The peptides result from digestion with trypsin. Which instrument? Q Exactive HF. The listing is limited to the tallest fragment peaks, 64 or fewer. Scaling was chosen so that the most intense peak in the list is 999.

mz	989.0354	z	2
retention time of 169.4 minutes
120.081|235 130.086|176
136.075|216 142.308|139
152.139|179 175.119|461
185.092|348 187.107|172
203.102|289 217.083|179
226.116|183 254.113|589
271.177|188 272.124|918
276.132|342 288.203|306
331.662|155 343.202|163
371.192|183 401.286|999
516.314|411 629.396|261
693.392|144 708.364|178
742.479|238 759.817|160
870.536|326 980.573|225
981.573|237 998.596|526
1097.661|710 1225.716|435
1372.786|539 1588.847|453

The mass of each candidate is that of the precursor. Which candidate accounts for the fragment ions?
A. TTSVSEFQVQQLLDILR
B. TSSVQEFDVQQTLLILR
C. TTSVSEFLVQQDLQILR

A
b and y ions with a match: 13 for A, 3 for B and 7 for C.

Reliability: 99%
Interpreted peaks:
175.119: y1
288.203: y2
401.286: y3
516.314: y4
629.396: y5
742.479: y6
870.536: y7
998.596: y8
1097.661: y9
1225.716: y10
1372.786: y11
1588.847: y13
203.102: b2
271.177: y2-NH3
980.573: y8-H2O
981.573: y8-NH3
185.092: b2-H2O
272.124: b3-H2O
371.192: b4-H2O
187.107: int. SV
217.083: int. SE
276.132: int. FQ
120.081: Imm-F